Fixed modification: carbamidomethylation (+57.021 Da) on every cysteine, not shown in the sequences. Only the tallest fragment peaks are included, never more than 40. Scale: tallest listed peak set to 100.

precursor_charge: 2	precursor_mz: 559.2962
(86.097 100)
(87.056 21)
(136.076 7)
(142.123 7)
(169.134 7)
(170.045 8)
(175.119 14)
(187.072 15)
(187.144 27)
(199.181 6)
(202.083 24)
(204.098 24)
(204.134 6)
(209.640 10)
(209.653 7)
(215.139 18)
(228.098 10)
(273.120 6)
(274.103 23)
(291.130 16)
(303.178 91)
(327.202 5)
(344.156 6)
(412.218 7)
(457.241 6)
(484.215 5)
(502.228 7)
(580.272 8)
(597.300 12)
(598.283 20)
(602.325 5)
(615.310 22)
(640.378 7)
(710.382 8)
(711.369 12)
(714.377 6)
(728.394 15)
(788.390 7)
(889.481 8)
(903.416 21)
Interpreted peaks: 204.098 = y2; 291.130 = y3; 215.139 = b2; 457.241 = b5; 615.310 = b7; 728.394 = b8; 187.072 = y2-NH3; 273.120 = y3-H2O; 274.103 = y3-NH3; 714.377 = y8-H2O; 597.300 = b7-H2O; 598.283 = b7-NH3; 710.382 = b8-H2O; 711.369 = b8-NH3; 187.144 = a2; 202.083 = internal SN; 344.156 = internal TGNA; 86.097 = imm L/I; 87.056 = imm N
Match: ITGNASAIVSNA
Assignment confidence: 0.99
Lower-ranked matches: -
Theoretical neutral mass: 1116.5775 Da
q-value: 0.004
Protein: C-phycocyanin beta subunit (cpcB, Q54714)
Taxon: Synechocystis sp.
Stretches of unproven order: I1-T2, G3-A5, S6-A7, N11-A12

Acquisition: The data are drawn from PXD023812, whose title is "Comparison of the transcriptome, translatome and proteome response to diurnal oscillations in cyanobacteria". Biological source: Synechocystis sp. PCC 6803 substr. GT-I. Proteins were proteolysed with trypsin. These are HCD spectra acquired on Q Exactive HF.